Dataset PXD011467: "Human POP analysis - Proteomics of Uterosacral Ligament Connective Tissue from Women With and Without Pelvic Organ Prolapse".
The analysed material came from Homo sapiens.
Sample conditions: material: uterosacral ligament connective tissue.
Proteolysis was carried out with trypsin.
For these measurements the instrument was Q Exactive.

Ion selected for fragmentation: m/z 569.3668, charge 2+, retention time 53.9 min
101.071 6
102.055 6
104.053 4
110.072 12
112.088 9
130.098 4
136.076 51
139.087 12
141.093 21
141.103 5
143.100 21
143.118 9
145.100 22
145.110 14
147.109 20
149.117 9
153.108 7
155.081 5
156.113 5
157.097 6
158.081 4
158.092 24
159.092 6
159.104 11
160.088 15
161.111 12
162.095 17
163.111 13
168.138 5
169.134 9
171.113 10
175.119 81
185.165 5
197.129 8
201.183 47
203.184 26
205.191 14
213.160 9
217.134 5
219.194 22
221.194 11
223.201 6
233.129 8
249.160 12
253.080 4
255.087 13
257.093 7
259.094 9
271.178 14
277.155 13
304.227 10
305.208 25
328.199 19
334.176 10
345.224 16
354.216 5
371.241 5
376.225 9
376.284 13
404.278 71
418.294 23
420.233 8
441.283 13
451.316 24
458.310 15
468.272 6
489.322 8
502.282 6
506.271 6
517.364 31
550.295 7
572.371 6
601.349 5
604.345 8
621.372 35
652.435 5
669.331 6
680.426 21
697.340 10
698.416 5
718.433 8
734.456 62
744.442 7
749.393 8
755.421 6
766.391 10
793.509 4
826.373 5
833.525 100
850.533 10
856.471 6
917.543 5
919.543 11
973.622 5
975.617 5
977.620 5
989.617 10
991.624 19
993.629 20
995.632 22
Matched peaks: y1+ (175.12), y3+ (345.22), y4+ (458.31), y5+ (621.37), y6+ (734.46), b1+ (404.28), b2+ (517.36), b3+ (680.43), b4+ (793.51), b5+ (850.53), y1-NH3+ (158.09), y2-NH3+ (271.18), y3-NH3+ (328.20), y4-NH3+ (441.28), y5-NH3+ (604.35), a1+ (376.28), a3+ (652.44), int(YLG) (334.18), immonium R-NH3 (112.09), immonium Y (136.08)
Peptide call: [iTRAQ8plex]-VIYLGLR, 99%
Modifications: an iTRAQ 8-plex tag on the N-terminus; Calculated mass: 1136.7224 Da; Bond coverage: 6 of 6; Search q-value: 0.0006; Protein match: Collagen alpha-1(XV) chain (COL15A1, P39059); Location: 117-123; Protein's organism: Homo sapiens; Precursor neutral mass: 1136.719 Da; Residues whose order the peaks leave open: none